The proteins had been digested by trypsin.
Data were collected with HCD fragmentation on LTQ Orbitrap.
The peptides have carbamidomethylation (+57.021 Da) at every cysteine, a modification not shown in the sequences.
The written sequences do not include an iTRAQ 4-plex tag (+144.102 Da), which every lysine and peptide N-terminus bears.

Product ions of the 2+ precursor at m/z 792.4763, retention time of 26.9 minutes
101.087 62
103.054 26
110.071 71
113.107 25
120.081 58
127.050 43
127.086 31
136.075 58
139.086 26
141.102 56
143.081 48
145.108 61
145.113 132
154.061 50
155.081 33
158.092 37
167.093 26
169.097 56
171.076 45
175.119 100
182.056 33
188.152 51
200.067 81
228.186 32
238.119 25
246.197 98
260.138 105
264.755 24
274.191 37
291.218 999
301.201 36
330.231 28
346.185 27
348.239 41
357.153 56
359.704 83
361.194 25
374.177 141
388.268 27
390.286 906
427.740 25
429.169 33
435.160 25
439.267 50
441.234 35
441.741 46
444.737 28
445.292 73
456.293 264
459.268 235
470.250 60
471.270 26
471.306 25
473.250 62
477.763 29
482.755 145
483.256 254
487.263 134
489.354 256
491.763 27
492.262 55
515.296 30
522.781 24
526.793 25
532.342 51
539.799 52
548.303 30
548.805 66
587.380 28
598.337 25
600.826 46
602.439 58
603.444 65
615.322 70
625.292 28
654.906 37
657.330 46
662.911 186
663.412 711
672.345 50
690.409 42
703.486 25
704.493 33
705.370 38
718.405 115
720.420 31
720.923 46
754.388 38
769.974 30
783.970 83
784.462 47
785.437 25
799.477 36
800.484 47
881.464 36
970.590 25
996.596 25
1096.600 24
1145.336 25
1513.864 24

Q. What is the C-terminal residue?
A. It is lysine (K).

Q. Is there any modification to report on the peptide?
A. The answer is no.

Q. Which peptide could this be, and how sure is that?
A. DKGEYTLVVK
Confidence in the match: high

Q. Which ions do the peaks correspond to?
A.
291.218  y1
390.286  y2
489.354  y3
459.268  int(KGE)
662.911  y9²⁺
482.755  b6-H2O²⁺
718.405  b4
260.138  b1
783.970  precursor-NH3²⁺
602.439  y4
136.075  immonium Y
532.342  b2
690.409  a4
274.191  y1-NH3
881.464  b5
441.234  b5²⁺
548.303  b7²⁺
491.763  b6²⁺
703.486  y5

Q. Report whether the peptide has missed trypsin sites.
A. The missed-cleavage count is 1, with no cut after K2.